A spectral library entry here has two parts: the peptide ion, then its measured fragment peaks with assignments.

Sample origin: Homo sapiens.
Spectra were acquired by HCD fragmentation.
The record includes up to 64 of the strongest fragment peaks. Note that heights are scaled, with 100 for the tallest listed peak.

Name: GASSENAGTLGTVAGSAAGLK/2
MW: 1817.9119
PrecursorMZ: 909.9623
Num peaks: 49
112.237 3
120.119 3
129.066 4 b(2)
187.172 5
216.097 12 b(3)
232.693 5
235.558 5
242.149 6 AGL internal
284.101 14
285.120 5 b(4)-18
301.128 38
317.217 11 y(3)
372.165 33
388.252 21 y(4)
396.146 8
486.236 13
503.258 22
514.954 6
525.244 11
529.187 11 b(6)-17
546.322 9 y(6)
582.213 9
594.223 6
600.222 34 b(7)-17
603.346 50 y(7)
617.248 14 b(7)
639.006 7
674.383 60 y(8)
676.370 7
706.661 8
740.285 11
757.296 9
768.368 7
773.447 11 y(9)
774.457 22
853.368 9
870.388 11 b(10)-18
875.503 10
897.652 8
931.520 100 y(11)
1044.610 56 y(12)
1127.513 9
1145.651 21 y(13)
1184.652 9 y(14)-18
1202.675 82 y(14)
1273.710 23 y(15)
1387.759 13 y(16)
1388.759 14 y(16) isotope
1396.887 10
Certainty: 99%